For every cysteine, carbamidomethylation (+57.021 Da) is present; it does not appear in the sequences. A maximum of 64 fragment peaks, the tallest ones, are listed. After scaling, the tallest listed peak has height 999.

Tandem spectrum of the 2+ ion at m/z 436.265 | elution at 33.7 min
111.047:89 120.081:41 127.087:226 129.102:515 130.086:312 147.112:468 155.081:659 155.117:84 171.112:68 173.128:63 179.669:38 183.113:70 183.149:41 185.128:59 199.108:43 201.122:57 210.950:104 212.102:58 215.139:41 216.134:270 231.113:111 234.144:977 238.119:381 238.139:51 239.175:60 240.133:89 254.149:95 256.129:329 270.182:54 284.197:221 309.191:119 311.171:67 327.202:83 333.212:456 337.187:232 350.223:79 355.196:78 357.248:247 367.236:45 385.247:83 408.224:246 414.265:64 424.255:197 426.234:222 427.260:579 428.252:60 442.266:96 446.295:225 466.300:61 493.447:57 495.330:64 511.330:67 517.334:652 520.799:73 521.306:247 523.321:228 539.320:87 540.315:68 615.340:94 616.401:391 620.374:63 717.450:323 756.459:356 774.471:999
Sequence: PGTVALVSK (confidence 99%)
Formula: C39H70N10O12; Measured neutral mass: 870.515 Da; Order taken from the database: none
Annotation: y8 (774.471) | y2 (234.144) | b2 (155.081) | y5 (517.334) | parent-H2O 2+ (427.260) | y1-H2O (129.102) | y1 (147.112) | y3 (333.212) | y6 (616.401) | b3-H2O (238.119) | y8-H2O (756.459) | b3 (256.129) | y7 (717.450) | y1-NH3 (130.086) | y2-H2O (216.134) | b6-H2O (521.306) | b5-H2O (408.224) | b4-H2O (337.187) | a2 (127.087) | y4 (446.295) | b5 (426.234) | internal-VAL (284.197) | b6 (539.320) | a4 (327.202) | internal-TVAL (385.247) | y7-H2O 2+ (350.223) | b4 (355.196) | internal-TV-H2O (183.113) | internal-VA (171.112) | b7-H2O (620.374) | internal-TV-CO (173.128) | internal-AL (185.128) | internal-TV (201.122) | y4-NH3 2+ (215.139)

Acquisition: Species sampled: Homo sapiens. The peptide ions were fragmented by HCD.